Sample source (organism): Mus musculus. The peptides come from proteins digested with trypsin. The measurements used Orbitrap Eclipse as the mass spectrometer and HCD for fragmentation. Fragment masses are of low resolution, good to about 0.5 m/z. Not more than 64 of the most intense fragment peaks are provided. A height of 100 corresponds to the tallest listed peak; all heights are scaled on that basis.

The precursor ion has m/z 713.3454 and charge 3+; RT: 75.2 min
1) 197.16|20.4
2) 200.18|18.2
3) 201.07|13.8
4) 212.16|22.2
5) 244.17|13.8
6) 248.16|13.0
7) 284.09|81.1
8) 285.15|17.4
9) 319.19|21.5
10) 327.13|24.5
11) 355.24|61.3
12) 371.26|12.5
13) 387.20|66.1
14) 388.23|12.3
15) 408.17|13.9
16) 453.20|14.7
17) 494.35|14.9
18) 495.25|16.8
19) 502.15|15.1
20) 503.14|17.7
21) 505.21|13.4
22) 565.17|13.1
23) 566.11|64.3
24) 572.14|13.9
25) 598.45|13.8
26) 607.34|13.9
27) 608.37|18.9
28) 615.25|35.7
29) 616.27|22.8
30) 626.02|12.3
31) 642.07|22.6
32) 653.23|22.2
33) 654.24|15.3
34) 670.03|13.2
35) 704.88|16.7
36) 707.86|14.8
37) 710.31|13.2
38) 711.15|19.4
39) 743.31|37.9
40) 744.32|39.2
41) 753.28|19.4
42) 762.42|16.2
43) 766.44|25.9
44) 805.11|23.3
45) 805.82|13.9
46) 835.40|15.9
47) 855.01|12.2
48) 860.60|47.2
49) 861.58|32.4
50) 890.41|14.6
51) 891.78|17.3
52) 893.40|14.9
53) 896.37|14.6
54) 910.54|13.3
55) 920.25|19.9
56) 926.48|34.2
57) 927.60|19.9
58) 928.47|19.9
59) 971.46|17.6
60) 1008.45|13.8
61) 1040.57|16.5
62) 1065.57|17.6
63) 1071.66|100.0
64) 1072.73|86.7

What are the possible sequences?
{"SLDAHEIC[Carbamidomethyl]LQDIQLDPDR": "almost certain, 99%"}

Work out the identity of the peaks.
y4	502.15
y5	615.25
y6	743.31
y8	971.46
b6	653.23
b6 2+	327.13
b7	766.44
b8	926.48
b11 2+	642.07
b13 2+	762.42
y3 or b4	387.20
b8 iso1	927.60

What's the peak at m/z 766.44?
m/z 766.44, ion b7, the first 7 residues (SLDAHEI), charge 1+.